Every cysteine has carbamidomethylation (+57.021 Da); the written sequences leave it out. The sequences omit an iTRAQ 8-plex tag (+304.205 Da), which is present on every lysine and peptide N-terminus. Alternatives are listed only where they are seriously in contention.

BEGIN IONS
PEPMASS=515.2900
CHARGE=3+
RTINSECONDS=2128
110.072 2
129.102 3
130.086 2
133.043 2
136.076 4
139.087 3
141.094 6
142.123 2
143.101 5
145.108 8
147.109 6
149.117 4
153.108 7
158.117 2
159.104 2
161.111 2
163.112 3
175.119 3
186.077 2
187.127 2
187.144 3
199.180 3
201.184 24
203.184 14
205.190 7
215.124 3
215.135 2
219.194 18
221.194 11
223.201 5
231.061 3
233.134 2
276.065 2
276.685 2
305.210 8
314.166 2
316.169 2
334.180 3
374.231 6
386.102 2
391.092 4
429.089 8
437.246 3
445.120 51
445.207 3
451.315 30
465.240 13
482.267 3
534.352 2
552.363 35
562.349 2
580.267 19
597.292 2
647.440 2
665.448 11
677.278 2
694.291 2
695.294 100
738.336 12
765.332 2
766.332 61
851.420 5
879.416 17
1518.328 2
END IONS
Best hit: CDDAIITK
Reliability: 0.99
Modified residues: only the fixed ones | Chemical formula: C52[13C]14H114N16[15N]2O21S | Calculated mass: 1542.8537 Da | Precursor mass error: -3.6 ppm | Matched intensity: 57% | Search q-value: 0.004 | Measured neutral mass: 1542.848 Da | Stretches of unproven order: none
Assignments: y1+ +K (451.315); y2+ +T (552.363); y2++ (276.685); y3+ +I (665.448); b1+ +C (465.240); b2+ +D (580.267); b3+ +D (695.294); b4+ +A (766.332); b5+ +I (879.416); y2-H2O+ (534.352); y3-H2O+ (647.440); b3-H2O+ (677.278); a1+ (437.246); a4+ (738.336); a5+ (851.420); int. IT-CO (187.144); int. IT (215.135); int. DD (231.061); immonium C(cam) (133.043); whole tag (305.210)

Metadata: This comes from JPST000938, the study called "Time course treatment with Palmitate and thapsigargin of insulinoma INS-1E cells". Sample from Rattus rattus. The sample: material: INS-1E insulinoma cells; strain: INS-1E. The digesting enzyme was trypsin. The instrument was LTQ Orbitrap Velos, and the fragmentation method was HCD.